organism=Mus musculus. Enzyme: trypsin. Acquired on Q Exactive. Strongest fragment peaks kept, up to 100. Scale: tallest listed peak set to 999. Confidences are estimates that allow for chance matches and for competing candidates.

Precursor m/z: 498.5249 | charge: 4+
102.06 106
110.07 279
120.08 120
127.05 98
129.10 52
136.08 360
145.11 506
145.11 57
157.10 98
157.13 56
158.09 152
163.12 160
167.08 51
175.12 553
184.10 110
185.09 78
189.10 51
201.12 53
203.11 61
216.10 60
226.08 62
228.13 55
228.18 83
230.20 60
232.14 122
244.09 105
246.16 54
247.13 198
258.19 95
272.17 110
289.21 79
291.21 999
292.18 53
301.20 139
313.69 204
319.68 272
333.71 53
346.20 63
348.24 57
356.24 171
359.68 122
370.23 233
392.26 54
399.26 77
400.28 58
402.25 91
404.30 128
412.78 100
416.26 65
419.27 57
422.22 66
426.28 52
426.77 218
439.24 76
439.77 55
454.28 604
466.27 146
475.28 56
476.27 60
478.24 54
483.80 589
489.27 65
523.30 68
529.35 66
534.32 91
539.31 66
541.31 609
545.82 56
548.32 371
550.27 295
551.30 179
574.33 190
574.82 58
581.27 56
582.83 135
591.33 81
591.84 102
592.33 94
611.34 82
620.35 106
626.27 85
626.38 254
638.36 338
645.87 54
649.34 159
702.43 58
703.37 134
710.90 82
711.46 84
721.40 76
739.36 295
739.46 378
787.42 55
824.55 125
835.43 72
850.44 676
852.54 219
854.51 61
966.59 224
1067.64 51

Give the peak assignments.
- 291.21: y1 +K[iTRAQ4plex]
- 454.28: y2 +Y
- 541.31: y3 +S
- 638.36: y4 +P
- 319.68: y4++
- 400.28: b2 +[iTRAQ4plex]-VR
- 626.38: b4 +PE
- 313.69: b4++
- 739.46: b5 +I
- 370.23: b5++
- 852.54: b6 +I
- 426.77: b6++
- 966.59: b7 +N
- 483.80: b7++
- 548.32: b8++ +E
- 591.84: b9++ +S
- 620.35: b10++ +G
- 523.30: y3-H2O
- 475.28: b7-NH3++
- 539.31: b8-H2O++
- 582.83: b9-H2O++
- 611.34: b10-H2O++
- 711.46: a5
- 824.55: a6
- 157.10: int PS-CO
- 167.08: int PS-H2O
- 185.09: int PS
- 216.10: int NE-CO
- 226.08: int NE-H2O
- 228.13: int IN
- 244.09: int NE
- 102.06: E immonium
- 136.08: Y immonium
- 145.11: whole tag

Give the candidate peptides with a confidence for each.
[iTRAQ4plex]-VRPEIINESGNPSYK[iTRAQ4plex] (firm)

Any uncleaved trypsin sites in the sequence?
No missed sites.